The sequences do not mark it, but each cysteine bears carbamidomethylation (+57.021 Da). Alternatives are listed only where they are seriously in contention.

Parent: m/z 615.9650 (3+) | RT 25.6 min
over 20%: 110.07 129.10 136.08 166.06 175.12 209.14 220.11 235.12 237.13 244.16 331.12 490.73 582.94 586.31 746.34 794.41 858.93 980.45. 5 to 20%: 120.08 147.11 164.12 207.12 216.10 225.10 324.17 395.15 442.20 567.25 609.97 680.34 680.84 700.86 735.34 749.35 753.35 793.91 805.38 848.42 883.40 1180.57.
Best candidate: VHSQDVSIPHCPAGWR
Probability correct: 99%
Other candidates: -
Modifications: only the fixed ones | Elemental formula: C80H120N26O23S | Calculated mass: 1844.8740 Da | Precursor neutral mass: 1844.873 Da
Identified fragments: imm. H at 110.07; y1 at 175.12; int(PH-CO) at 207.12; a2 at 209.14; int(SQ) at 216.10; int(HS) at 225.10; int(PH) at 235.12; b2 at 237.13; b3 at 324.17; int(SQD) at 331.12; int(PHC) at 395.15; y7^2 at 442.20; y8^2 at 490.73; b5 at 567.25; y15^3 at 582.94; y5 at 586.31; b7-H2O at 735.34; y6 at 746.34; b7 at 753.35; y14^2 at 805.38; b8-H2O at 848.42; y7 at 883.40; y8 at 980.45; y10 at 1180.57

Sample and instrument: The sample was taken from Homo sapiens. Sample conditions: material: urine; clinical group: healthy; extract: protein fraction (ultrafiltration retentate, digested); fraction: fraction 7-9; method: LC-MS/MS, Q Exactive. Ion dissociation was performed by HCD.